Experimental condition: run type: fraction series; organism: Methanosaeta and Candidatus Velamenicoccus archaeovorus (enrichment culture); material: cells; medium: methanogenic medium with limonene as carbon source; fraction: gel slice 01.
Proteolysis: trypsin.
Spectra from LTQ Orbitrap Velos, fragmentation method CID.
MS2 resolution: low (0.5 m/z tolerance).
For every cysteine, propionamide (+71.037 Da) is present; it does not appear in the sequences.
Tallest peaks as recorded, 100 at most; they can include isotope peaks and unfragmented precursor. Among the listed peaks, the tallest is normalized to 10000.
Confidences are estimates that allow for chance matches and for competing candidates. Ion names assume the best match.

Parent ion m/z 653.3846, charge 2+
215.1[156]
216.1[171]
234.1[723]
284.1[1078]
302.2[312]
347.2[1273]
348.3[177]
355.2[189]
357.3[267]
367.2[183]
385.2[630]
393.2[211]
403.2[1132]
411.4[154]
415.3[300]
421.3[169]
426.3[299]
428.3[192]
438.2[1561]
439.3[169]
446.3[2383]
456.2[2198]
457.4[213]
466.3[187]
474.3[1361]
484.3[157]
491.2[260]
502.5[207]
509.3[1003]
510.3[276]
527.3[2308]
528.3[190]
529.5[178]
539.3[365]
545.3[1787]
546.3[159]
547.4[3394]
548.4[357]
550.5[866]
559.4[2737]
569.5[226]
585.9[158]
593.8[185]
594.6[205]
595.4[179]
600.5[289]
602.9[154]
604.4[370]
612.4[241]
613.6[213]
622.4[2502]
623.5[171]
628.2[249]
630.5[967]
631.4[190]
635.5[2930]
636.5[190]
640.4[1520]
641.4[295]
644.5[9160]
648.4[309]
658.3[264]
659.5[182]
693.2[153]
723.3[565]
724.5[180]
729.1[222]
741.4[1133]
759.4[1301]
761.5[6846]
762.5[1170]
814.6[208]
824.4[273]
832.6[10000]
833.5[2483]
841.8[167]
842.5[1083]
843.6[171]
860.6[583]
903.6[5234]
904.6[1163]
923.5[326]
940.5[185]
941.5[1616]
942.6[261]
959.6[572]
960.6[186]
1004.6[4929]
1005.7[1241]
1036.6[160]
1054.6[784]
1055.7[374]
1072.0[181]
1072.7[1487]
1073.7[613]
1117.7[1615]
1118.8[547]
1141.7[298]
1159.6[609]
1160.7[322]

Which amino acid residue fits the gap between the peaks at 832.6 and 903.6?
Gap 71.0: alanine (A), residue mass 71.0.

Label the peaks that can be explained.
234.1 (y2 +SK), 347.2 (y3 +L), 446.3 (y4 +V), 547.4 (y5 +T), 648.4 (y6 +T), 761.5 (y7 +I), 832.6 (y8 +A), 903.6 (y9 +A), 1004.6 (y10 +T), 1117.7 (y11 +L), 559.4 (y11++), 302.2 (b3 +TSL), 403.2 (b4 +T), 474.3 (b5 +A), 545.3 (b6 +A), 658.3 (b7 +I), 759.4 (b8 +T), 860.6 (b9 +T), 959.6 (b10 +V), 1072.7 (b11 +L), 1159.6 (b12 +S), 814.6 (y8-H2O), 550.5 (y11-H2O++), 284.1 (b3-H2O), 385.2 (b4-H2O), 456.2 (b5-H2O), 527.3 (b6-H2O), 640.4 (b7-H2O), 741.4 (b8-H2O), 842.5 (b9-H2O), 941.5 (b10-H2O), 1054.6 (b11-H2O), 1141.7 (b12-H2O), 630.5 (y6-H2O or a7), 644.5 (p-H2O++), 457.4 (b5-H2O isotope), 528.3 (b6-H2O isotope), 546.3 (b6 isotope), 548.4 (y5 isotope), 641.4 (b7-H2O isotope), 762.5 (y7 isotope), 833.5 (y8 isotope), 843.6 (b9-H2O isotope), 904.6 (y9 isotope), 942.6 (b10-H2O isotope), 960.6 (b10 isotope), 1005.7 (y10 isotope), 1055.7 (b11-H2O isotope), 1073.7 (b11 isotope), 1118.8 (y11 isotope), 1160.7 (b12 isotope)

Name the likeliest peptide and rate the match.
TSLTAAITTVLSK
Probability: 99%